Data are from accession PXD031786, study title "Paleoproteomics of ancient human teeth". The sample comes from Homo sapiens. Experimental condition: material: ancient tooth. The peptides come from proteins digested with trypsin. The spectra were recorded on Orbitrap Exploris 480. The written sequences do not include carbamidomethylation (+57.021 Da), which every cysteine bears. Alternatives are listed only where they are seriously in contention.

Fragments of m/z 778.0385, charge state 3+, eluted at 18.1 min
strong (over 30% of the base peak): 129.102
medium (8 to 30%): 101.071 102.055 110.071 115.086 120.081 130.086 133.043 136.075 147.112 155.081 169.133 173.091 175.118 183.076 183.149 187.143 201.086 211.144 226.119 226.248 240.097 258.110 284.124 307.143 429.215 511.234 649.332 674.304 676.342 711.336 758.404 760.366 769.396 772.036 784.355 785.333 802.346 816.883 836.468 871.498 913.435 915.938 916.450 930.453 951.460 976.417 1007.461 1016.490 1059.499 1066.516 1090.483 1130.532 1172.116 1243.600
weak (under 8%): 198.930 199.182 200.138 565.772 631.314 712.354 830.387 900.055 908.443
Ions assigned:
| m/z | ion |
|---|---|
| 147.112 | y1 |
| 307.143 | y2 |
| 511.234 | y4 |
| 674.304 | y5 |
| 802.346 | y6 |
| 930.453 | y7 |
| 1059.499 | y8 |
| 1130.532 | y9 |
| 565.772 | y9^2+ |
| 1243.600 | y10 |
| 915.938 | y15^2+ |
| 951.460 | y16^2+ |
| 1066.516 | y18^2+ |
| 201.086 | b2 |
| 976.417 | b9 |
| 129.102 | y1-H2O |
| 130.086 | y1-NH3 |
| 785.333 | y6-NH3 |
| 913.435 | y7-NH3 |
| 1007.461 | y17-NH3^2+ |
| 183.076 | b2-H2O |
| 284.124 | b3-H2O |
| 102.055 | a1 |
| 173.091 | a2 |
| 772.036 | precursor-H2O^3+ |
| 200.138 | int(AK) |
| 101.071 | imm Q |
| 120.081 | imm F |
| 133.043 | imm C(cam) |
| 136.075 | imm Y |
Putative IDs:
* EATEAAKCN[Deamidated]LLAEKQYGFCK [strong]
Mods: deamidation on N9 | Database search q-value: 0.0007 | Source protein: Alpha-2-HS-glycoprotein (AHSG, P02765) | Location: 212-231 | Observed mass: 2331.094 Da